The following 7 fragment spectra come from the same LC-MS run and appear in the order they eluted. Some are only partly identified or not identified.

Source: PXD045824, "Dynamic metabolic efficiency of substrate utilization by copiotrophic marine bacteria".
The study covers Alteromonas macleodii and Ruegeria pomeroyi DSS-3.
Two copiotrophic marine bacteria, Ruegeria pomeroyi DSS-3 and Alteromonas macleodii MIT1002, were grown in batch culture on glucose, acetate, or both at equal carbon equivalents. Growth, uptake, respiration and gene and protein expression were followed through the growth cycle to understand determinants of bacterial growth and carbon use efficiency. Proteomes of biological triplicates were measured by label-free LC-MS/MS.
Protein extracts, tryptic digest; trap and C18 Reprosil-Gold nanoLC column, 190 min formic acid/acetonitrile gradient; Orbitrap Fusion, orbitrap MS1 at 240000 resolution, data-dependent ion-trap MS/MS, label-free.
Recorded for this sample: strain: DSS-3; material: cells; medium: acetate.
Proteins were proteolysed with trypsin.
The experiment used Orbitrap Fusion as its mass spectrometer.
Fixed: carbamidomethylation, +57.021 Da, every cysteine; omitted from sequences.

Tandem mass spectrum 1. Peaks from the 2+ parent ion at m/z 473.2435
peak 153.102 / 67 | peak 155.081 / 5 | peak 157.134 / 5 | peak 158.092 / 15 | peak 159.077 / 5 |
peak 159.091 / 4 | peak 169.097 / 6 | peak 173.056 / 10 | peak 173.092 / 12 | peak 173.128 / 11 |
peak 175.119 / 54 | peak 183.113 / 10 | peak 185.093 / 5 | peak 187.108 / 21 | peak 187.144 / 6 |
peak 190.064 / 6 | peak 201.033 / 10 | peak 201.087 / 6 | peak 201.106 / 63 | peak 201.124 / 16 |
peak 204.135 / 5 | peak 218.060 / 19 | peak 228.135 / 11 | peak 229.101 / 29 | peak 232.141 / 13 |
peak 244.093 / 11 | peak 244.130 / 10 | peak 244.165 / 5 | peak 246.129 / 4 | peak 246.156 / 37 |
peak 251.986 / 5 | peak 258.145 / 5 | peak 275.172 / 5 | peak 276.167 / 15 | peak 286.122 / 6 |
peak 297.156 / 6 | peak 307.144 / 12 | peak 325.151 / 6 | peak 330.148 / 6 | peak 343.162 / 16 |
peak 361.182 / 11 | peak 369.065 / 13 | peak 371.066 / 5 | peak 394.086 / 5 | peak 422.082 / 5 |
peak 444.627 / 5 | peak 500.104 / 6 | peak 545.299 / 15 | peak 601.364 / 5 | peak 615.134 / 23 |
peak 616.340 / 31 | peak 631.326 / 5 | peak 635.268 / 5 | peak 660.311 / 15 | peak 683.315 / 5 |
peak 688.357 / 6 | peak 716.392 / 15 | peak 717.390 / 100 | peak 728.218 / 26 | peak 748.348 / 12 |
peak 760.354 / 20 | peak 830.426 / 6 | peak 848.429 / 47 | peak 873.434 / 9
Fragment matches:
m/z 175.119: y1
m/z 246.156: y2
m/z 545.299: y5
m/z 616.340: y6
m/z 717.390: y7
m/z 848.429: y8
m/z 229.101: b2
m/z 330.148: b3
m/z 158.092: y1-NH3
m/z 830.426: y8-H2O
m/z 201.106: a2
m/z 155.081: int TA-H2O
m/z 173.092: int TA
m/z 201.087: int EA
m/z 244.130: int TAA
Candidate sequences: {"PMTAAVEAR": "high, 99%"}
Bond coverage: 6 of 8 | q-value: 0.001

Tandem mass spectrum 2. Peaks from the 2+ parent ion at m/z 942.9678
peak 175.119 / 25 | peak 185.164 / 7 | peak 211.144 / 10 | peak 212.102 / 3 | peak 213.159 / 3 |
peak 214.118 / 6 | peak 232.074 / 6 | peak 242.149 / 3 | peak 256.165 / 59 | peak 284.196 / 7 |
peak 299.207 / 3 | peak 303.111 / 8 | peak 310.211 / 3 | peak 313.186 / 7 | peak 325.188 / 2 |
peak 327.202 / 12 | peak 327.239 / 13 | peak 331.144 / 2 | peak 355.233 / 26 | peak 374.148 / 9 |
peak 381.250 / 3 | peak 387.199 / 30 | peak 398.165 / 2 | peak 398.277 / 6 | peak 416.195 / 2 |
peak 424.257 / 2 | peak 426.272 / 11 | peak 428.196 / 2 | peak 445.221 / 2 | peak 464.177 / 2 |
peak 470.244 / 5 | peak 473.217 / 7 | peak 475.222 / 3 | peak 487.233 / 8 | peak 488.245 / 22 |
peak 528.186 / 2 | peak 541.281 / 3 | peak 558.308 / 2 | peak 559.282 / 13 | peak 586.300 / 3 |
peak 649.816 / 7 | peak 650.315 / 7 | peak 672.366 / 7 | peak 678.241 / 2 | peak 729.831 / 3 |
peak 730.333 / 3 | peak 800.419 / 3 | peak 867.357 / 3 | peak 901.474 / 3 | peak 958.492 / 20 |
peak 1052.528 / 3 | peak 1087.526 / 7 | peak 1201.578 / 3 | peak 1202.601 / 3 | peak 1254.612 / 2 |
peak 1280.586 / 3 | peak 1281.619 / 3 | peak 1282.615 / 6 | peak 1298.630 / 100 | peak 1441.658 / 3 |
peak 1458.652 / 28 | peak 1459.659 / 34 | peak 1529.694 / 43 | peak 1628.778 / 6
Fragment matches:
m/z 175.119: y1
m/z 387.199: y3
m/z 488.245: y4
m/z 559.282: y5
m/z 672.366: y6
m/z 800.419: y7
m/z 901.474: y8
m/z 958.492: y9
m/z 1087.526: y10
m/z 1201.578: y11
m/z 1298.630: y12
m/z 649.816: y12^2
m/z 1458.652: y13
m/z 729.831: y13^2
m/z 1529.694: y14
m/z 1628.778: y15
m/z 256.165: b3
m/z 355.233: b4
m/z 426.272: b5
m/z 586.300: b6
m/z 1281.619: y12-NH3
m/z 327.239: a4
m/z 398.277: a5
m/z 558.308: a6
m/z 185.164: int LV-CO
m/z 212.102: int PN
m/z 213.159: int LV
m/z 232.074: int AC
m/z 242.149: int QL
m/z 284.196: int ALV
m/z 313.186: int QLA
m/z 331.144: int VAC
m/z 398.165: int PNEG
m/z 428.196: int VACP
m/z 650.315: y12^2+i
m/z 730.333: y13^2+i
m/z 1282.615: y12-NH3+i
m/z 1459.659: y13+i
Candidate sequences: {"AALVACPNEGTQLATPDR picked at isotope +1": "high, 99%"}
Bond coverage: 14 of 17 | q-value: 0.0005

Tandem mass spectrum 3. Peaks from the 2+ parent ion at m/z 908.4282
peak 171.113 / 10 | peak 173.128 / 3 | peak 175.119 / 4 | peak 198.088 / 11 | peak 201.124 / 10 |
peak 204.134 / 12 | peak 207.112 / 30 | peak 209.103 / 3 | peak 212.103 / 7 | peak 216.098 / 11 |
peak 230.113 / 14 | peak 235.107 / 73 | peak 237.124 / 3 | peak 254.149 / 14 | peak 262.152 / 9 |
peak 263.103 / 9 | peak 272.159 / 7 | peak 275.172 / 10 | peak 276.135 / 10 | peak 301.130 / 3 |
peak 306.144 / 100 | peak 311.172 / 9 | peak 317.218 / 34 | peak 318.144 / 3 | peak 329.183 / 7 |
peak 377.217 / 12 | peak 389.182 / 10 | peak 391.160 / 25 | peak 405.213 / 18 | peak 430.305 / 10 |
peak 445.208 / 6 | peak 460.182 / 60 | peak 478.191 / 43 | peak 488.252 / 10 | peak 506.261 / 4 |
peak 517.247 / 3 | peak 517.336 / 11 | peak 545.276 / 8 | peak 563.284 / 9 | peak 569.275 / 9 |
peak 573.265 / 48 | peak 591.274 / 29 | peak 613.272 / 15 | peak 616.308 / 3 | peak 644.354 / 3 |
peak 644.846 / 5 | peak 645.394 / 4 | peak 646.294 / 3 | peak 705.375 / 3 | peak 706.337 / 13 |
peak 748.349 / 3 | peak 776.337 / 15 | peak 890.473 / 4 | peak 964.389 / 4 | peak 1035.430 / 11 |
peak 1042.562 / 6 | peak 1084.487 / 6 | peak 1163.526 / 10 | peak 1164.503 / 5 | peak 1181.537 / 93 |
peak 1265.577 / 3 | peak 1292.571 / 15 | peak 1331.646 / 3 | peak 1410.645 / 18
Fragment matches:
m/z 275.172: y3
m/z 569.275: y5
m/z 706.337: y6
m/z 1084.487: y10
m/z 1181.537: y11
m/z 591.274: y11^2
m/z 1410.645: y13
m/z 235.107: b2
m/z 306.144: b3
m/z 405.213: b4
m/z 506.261: b5
m/z 201.124: y2-NH3
m/z 389.182: y4-NH3
m/z 1163.526: y11-H2O
m/z 1164.503: y11-NH3
m/z 1292.571: y12-NH3
m/z 646.294: y12-H2O^2
m/z 488.252: b5-H2O
m/z 616.308: b6-H2O
m/z 207.112: a2
m/z 377.217: a4
m/z 171.113: int AV
m/z 212.103: int TQ-H2O
m/z 230.113: int TQ
m/z 254.149: int AVT-H2O
m/z 272.159: int AVT
m/z 301.130: int HY
m/z 311.172: int VTQ-H2O
m/z 329.183: int VTQ
m/z 613.272: int PGSSFH
Candidate sequences: {"SFAVTQPGSSFHYMGAK picked at isotope +1": "high, 99%"}
Bond coverage: 9 of 16 | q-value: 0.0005

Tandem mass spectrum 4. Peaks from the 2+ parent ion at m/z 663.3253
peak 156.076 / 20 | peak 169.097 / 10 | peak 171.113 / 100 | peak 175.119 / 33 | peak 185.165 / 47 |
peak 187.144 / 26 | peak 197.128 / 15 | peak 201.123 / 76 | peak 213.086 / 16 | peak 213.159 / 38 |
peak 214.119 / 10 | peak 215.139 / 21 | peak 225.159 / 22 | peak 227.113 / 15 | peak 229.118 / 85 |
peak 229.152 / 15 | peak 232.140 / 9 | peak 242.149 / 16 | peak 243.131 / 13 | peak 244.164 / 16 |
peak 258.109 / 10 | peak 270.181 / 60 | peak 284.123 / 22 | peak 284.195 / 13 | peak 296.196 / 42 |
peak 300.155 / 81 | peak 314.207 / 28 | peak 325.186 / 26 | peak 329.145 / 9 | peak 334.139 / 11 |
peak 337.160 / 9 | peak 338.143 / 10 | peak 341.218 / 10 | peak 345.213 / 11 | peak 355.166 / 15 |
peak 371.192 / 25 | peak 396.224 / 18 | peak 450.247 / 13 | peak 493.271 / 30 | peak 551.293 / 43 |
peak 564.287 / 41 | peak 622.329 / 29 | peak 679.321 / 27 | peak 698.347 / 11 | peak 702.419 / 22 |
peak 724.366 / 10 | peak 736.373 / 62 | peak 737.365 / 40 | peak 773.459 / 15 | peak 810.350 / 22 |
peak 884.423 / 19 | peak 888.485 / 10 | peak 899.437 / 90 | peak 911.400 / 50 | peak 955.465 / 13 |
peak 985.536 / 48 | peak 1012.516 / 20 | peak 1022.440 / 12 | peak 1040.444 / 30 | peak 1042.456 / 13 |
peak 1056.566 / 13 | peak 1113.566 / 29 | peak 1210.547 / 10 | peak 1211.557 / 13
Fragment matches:
m/z 175.119: y1
m/z 450.247: y4
m/z 564.287: y5
m/z 679.321: y6
m/z 810.350: y7
m/z 911.400: y8
m/z 1040.444: y9
m/z 1210.547: y11
m/z 171.113: b2
m/z 284.195: b3
m/z 1022.440: y9-H2O
m/z 300.155: int GLE
m/z 1211.557: y11+i
Candidate sequences: {"LGLETMDNGAFR picked at isotope +2": "high, 99%"}
Bond coverage: 9 of 11 | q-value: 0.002

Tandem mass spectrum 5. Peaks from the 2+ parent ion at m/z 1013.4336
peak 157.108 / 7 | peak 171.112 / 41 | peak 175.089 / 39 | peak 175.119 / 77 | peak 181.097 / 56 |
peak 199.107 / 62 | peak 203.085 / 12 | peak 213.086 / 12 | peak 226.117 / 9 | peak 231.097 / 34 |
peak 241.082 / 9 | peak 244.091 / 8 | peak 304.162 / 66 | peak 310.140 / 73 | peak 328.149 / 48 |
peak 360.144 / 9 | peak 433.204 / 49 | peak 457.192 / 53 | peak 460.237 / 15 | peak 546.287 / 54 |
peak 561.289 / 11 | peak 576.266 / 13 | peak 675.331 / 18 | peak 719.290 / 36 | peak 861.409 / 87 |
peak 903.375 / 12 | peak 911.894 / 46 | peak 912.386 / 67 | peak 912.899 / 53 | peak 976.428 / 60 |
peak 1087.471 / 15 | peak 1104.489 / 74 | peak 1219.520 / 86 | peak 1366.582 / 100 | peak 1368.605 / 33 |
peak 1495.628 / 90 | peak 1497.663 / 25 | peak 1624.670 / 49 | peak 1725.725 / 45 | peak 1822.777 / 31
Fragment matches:
m/z 175.119: y1
m/z 304.162: y2
m/z 433.204: y3
m/z 546.287: y4
m/z 675.331: y5
m/z 861.409: y6
m/z 976.428: y7
m/z 1104.489: y8
m/z 1219.520: y9
m/z 1366.582: y10
m/z 1495.628: y11
m/z 1624.670: y12
m/z 1725.725: y13
m/z 1822.777: y14
m/z 911.894: y14^2
m/z 203.085: b2
m/z 157.108: y1-H2O
m/z 1087.471: y8-NH3
m/z 903.375: y14-NH3^2
m/z 175.089: a2
m/z 171.112: int PT-CO
m/z 181.097: int PT-H2O
m/z 199.107: int PT
m/z 213.086: int TE-H2O
m/z 231.097: int TE
m/z 244.091: int DQ
m/z 310.140: int PTE-H2O
m/z 328.149: int PTE
m/z 457.192: int PTEE
m/z 719.290: int PTEEFD
Candidate sequences: {"AMPTEEFDQDWELEER picked at isotope +1": "high, 99%"}
Bond coverage: 14 of 15 | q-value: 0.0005

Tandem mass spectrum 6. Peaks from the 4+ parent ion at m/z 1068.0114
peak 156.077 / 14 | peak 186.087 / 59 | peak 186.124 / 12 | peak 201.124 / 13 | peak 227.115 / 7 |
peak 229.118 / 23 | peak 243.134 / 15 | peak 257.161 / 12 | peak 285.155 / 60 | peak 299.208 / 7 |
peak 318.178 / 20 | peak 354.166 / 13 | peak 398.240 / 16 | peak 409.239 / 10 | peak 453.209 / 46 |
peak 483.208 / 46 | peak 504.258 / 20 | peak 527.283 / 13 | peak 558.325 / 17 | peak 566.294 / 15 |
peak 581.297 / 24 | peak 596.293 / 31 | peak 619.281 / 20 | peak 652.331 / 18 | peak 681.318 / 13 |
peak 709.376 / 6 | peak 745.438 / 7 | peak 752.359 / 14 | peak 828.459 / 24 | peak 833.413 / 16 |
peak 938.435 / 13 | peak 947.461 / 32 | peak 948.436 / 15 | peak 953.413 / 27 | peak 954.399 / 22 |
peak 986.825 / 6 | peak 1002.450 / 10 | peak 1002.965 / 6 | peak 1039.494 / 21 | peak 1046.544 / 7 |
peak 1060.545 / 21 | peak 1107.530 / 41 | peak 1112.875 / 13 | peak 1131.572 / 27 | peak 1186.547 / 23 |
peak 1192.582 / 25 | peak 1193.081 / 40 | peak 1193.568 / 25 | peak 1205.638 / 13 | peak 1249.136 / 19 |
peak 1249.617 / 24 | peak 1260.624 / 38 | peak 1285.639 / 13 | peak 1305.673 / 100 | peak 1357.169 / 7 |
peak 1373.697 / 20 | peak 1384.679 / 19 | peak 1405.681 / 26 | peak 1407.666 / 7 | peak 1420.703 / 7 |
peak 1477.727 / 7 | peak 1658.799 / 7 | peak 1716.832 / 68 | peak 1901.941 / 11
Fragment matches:
m/z 745.438: y7
m/z 1046.544: y10
m/z 1002.450: y18^2
m/z 1107.530: y20^2
m/z 1192.582: y22^2
m/z 1249.136: y23^2
m/z 1384.679: y26^2
m/z 1039.494: y29^3
m/z 229.118: b2
m/z 596.293: y11-H2O^2
m/z 947.461: b9-H2O
m/z 948.436: b9-NH3
m/z 201.124: a2
m/z 1193.081: y22^2+i
Candidate sequences: {"VETSNSVFTEGYNAGDVIGIPIAHHDGNYYADDETLAALK picked at isotope +2": "low, 50%", "something else": "low, 50%"}

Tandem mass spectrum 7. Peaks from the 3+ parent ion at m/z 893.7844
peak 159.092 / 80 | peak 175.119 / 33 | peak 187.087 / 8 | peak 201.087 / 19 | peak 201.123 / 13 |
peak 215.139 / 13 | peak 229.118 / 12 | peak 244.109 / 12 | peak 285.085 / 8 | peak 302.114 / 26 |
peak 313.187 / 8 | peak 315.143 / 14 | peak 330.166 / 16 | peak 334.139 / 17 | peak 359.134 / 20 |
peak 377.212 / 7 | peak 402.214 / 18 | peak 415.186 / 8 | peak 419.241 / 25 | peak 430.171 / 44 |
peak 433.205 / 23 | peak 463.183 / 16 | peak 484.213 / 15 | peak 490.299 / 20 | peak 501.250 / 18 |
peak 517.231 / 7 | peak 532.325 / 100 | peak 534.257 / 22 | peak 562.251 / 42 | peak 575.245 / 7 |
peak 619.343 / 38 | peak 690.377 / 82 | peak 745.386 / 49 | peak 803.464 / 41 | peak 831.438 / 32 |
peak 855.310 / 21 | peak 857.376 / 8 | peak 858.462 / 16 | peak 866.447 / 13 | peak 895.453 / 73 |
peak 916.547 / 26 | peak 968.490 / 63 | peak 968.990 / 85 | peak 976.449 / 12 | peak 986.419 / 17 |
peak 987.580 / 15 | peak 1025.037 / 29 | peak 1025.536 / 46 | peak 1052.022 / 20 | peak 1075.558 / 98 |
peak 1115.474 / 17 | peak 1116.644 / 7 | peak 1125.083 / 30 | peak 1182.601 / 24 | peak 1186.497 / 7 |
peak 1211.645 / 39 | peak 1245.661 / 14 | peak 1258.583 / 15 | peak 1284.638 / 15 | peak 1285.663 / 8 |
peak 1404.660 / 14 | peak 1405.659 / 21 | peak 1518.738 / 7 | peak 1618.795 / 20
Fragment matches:
m/z 175.119: y1
m/z 419.241: y3
m/z 532.325: y4
m/z 831.438: y7
m/z 866.447: y14^2
m/z 968.490: y16^2
m/z 1025.037: y17^2
m/z 1075.558: y18^2
m/z 1125.083: y19^2
m/z 1182.601: y20^2
m/z 315.143: b3
m/z 430.171: b4
m/z 402.214: y3-NH3
m/z 359.134: int GWD
m/z 159.092: Imm-W
m/z 968.990: y16^2+i
m/z 1025.536: y17^2+i
Candidate sequences: {"AGWDVTLFGYQRPENLPSDIPFR picked at isotope +1": "high, 99%"}
Bond coverage: 10 of 22 | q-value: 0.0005